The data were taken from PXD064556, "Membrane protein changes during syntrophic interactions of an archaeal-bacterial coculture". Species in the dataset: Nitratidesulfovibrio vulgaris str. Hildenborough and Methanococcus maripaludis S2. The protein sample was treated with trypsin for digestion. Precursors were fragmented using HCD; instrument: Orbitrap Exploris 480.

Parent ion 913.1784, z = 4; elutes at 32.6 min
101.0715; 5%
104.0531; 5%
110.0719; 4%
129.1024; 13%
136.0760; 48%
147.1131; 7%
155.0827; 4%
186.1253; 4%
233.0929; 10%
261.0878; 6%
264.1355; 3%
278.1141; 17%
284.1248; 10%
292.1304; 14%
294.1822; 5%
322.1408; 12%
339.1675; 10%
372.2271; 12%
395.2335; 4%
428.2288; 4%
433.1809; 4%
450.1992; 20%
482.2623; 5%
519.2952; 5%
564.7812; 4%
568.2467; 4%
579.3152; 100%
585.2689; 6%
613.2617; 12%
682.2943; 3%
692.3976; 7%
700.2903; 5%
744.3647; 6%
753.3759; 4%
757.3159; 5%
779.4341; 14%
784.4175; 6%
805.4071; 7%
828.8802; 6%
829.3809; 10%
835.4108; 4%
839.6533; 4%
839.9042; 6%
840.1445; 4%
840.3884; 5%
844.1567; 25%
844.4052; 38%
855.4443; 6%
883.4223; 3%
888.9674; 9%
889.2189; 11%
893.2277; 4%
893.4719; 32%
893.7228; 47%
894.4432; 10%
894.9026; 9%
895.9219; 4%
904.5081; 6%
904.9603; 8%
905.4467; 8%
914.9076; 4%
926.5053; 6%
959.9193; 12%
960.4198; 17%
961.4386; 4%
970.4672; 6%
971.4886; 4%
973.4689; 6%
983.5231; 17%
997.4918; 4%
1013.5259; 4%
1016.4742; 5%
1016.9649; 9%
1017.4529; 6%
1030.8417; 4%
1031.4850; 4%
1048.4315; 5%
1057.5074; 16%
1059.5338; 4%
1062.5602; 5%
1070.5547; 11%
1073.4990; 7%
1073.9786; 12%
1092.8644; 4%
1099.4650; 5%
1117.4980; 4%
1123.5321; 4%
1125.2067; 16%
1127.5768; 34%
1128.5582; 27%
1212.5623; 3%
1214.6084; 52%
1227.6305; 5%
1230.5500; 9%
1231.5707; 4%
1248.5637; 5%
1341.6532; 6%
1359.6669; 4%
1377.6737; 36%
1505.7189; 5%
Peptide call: YNPGETASNDVLQRGDTDMMINVASDAGAHFPQK
Estimated probability: 90%
PTMs: none | Theoretical neutral mass: 3648.6573 Da | Precursor mass error: +7.4 ppm | Matched intensity: 20% | Organism: Methanococcus maripaludis | Order not fixed by the main ion series: Y1-N2, P3-G4, E5-I21, G28-H30, P32-Q33
Peak identities:
ion	m/z
immonium Q	101.0715
immonium M	104.0531
immonium H	110.0719
y1-H2O	129.1024
immonium Y	136.0760
y1	147.1131
b2-NH3	261.0878
b2	278.1141
y3	372.2271
y8^2+	428.2288
y4	519.2952
y11^2+	564.7812
y7	784.4175
y8	855.4443
y9	970.4672
y10	1057.5074
y30^3+	1073.4990
y11	1128.5582
y12	1227.6305
y13	1341.6532